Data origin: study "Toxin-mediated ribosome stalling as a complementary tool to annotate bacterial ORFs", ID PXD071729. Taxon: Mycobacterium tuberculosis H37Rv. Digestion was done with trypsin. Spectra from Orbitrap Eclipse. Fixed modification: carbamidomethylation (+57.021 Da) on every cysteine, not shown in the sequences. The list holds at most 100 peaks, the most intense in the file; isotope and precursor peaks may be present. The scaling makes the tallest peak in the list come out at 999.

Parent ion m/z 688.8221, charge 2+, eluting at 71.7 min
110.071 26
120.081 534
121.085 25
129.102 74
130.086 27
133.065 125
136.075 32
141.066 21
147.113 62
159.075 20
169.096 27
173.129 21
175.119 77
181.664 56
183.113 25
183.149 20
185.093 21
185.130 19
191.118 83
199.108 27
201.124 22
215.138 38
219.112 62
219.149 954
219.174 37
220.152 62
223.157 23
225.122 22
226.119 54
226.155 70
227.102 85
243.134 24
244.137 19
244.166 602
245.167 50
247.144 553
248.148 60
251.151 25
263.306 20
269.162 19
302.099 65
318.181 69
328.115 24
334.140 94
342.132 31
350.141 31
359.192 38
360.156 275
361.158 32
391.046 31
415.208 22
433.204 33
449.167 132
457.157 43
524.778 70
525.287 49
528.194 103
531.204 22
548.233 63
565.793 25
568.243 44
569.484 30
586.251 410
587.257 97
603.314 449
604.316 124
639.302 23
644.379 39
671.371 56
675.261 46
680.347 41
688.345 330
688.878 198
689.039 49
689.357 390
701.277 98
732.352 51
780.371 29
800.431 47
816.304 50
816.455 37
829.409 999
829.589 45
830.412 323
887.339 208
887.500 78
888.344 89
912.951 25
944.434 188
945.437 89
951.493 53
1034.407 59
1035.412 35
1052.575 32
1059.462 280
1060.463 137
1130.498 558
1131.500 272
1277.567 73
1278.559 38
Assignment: VFADDPEPFDPK
Conf.: 0.99
Could also be: n/a
Precursor error: +0.0 ppm
Explained intensity: 71%
Cleavages seen: 10 of 11
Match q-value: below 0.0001
Protein: Siderophore export accessory protein MmpS5 (mmpS5, P9WJS7)
Residues: 43-54
Taxon: Mycobacterium tuberculosis
Observed mass: 1375.630 Da
Order taken from the database: P8-F9
Peak annotations:
829.41,y7
219.15,a2
244.17,y2
1130.50,y10
247.14,b2
120.08,F immonium
603.31,y5
586.25,int. PEPFD
830.41,y7 iso1
1059.46,y9
360.16,int. PFD
1131.50,y10 iso1
944.43,y8
1060.46,y9 iso1
449.17,int. FADD
604.32,y5 iso1
587.26,int. PEPFD iso1
334.14,int. FAD
945.44,y8 iso1
227.10,int. PE
191.12,int. FA-CO
129.10,y1-H2O
1277.57,y11
226.16,y2-H2O
318.18,b3
302.10,int. ADD
548.23,b5
147.11,y1
220.15,a2 iso1
219.11,int. FA
248.15,b2 iso1
732.35,y6
245.17,y2 iso1
457.16,int. DDPE
359.19,y3
433.20,b4
361.16,int. PFD iso1
130.09,y1-NH3
199.11,int. PE-CO
121.09,F immonium iso1
328.12,int. DDP
415.21,y7++